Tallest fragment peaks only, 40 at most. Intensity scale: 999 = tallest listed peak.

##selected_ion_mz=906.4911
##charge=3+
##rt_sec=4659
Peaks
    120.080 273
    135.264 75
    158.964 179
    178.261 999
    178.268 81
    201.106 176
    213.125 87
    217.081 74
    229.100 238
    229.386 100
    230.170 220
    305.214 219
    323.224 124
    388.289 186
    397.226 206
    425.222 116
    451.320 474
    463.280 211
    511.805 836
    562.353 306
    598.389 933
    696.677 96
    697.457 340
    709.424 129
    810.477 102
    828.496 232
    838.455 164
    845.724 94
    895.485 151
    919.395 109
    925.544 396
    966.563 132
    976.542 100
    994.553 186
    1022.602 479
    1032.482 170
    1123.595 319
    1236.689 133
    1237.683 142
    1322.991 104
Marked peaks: y1 (451.320), y2 (598.389), y3 (697.457), y4 (828.496), y5 (925.544), y5++ (463.280), y6 (1022.602), y6++ (511.805), b2 (562.353), b3 (709.424), b4 (838.455), b5 (895.485), b6 (994.553), b7 (1123.595), b8 (1236.689), b6-H2O (976.542), a6 (966.563), int PM-CO (201.106), int TD (217.081), int PM (229.100), int PPMV (425.222), imm F (120.080), cleaved tag (305.214), b8 iso1 (1237.683)
Sequence: EK[TMTpro]FEGVELNTDEPPMVFK[TMTpro] - 0.90
Modifications: a TMTpro tag on K2 and a TMTpro tag on K18; Monoisotopic mass: 2716.4279 Da; Bonds covered: 13 of 17; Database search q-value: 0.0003; Protein: Ubiquitin carboxyl-terminal hydrolase 14 (Usp14, Q9JMA1); Organism: Mus musculus; Measured neutral mass: 2716.451 Da; Order taken from the database: E1-K2, N9-E12

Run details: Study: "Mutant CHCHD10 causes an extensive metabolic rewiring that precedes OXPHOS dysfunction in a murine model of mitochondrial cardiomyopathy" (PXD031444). This one is from Mus musculus. Cleaved with trypsin. The peptide ions were fragmented by HCD; the mass spectrometer was Orbitrap Fusion Lumos.